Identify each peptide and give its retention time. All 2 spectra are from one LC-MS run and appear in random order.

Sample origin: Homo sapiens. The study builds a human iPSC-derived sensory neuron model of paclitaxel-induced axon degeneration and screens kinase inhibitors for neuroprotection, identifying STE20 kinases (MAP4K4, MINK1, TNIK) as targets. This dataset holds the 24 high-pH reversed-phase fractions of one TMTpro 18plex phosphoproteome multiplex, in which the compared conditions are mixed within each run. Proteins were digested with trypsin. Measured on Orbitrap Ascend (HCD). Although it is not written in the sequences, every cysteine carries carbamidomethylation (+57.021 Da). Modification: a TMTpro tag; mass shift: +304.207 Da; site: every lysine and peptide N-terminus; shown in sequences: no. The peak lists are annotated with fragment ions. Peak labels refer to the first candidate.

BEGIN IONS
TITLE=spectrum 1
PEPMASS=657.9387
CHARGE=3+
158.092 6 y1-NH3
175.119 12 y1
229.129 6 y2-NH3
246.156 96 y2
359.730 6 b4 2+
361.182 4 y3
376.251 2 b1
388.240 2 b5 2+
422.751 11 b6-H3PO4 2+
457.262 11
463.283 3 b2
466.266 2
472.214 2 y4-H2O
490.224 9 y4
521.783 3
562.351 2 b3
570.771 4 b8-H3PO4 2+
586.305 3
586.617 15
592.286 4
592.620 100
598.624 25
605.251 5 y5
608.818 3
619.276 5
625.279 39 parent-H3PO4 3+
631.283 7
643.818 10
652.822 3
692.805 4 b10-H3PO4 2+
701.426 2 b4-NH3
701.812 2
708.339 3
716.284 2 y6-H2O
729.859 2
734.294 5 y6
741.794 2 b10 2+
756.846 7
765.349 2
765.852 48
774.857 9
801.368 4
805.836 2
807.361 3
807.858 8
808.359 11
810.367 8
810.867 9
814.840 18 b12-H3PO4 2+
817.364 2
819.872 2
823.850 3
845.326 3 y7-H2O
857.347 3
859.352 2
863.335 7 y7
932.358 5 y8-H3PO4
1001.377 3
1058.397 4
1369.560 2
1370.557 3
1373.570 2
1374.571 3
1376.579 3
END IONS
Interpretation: ASVRGS[+79.9663]S[+79.9663]EEDEDAR
Reliability: 99%
Retention time: 25.2 min

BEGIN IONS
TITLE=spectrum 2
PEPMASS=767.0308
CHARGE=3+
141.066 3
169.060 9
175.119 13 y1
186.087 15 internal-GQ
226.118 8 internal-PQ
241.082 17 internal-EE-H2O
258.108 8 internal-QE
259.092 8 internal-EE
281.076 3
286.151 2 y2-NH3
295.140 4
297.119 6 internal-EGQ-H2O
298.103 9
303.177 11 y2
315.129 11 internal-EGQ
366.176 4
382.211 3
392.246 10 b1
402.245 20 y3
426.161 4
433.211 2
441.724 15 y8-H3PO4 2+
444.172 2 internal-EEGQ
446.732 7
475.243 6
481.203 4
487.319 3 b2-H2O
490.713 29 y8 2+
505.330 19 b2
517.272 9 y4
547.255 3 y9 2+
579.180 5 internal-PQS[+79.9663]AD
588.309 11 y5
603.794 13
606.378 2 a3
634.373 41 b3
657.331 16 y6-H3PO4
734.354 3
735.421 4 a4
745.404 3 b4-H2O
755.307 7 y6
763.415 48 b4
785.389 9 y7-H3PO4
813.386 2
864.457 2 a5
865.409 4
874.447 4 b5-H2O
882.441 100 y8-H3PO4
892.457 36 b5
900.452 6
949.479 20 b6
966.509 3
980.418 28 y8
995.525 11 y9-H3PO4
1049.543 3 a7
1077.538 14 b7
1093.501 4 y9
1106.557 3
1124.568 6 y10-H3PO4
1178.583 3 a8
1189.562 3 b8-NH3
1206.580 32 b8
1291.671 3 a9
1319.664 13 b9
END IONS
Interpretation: SLEEEGQELPQS[+79.9663]ADVQR
Reliability: 99%
Retention time: 39.7 min